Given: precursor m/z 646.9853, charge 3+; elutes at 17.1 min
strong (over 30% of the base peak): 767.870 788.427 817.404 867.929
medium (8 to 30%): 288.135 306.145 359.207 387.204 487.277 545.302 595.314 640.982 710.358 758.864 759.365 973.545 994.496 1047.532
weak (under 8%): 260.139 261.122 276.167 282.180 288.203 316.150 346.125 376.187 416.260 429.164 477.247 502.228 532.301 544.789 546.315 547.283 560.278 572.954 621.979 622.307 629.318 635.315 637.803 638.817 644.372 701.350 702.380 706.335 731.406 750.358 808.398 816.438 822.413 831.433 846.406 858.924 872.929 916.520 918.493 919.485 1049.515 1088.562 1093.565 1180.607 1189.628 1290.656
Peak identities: 288.203 (y2+), 416.260 (y3+), 545.302 (y4+), 644.372 (y5+), 731.406 (y6+), 788.427 (y7+), 916.520 (y8+), 973.545 (y9+), 487.277 (y9++), 1088.562 (y10+), 544.789 (y10++), 1189.628 (y11+), 595.314 (y11++), 1290.656 (y12+), 710.358 (y13++), 767.870 (y14++), 817.404 (y15++), 867.929 (y16++), 306.145 (b3+), 701.350 (y13-H2O++), 758.864 (y14-H2O++), 759.365 (y14-NH3++), 808.398 (y15-H2O++), 858.924 (y16-H2O++), 288.135 (b3-H2O+), 387.204 (b4-H2O+), 502.228 (b5-H2O+), 640.982 (precursor-H2O+++), 316.150 (internal-TVD), 346.125 (internal-DET)
Candidate sequences:
1. GFTVDETTDGKGSVEQIR (confidence 0.99)
PTMs: none
Molecular formula: C81H131N23O32
Monoisotopic mass: 1937.9330 Da
Cleavages seen: 15 of 17
Residues whose order the peaks leave open: G1-F2, I17-R18

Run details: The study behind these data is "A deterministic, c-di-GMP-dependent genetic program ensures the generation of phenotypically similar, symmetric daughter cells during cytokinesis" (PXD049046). Organism: Myxococcus xanthus. Experimental condition: material: cells; treatment: biotin 100 µM and cephalexin 35 µg/ml; time: 4 h; medium: 1% CTT liquid medium; extract: streptavidin enrichment of biotinylated proteins, on-bead tryptic digest. Proteolysis was carried out with trypsin. Fragmentation was carried out by HCD, with Orbitrap Exploris 480 as the instrument.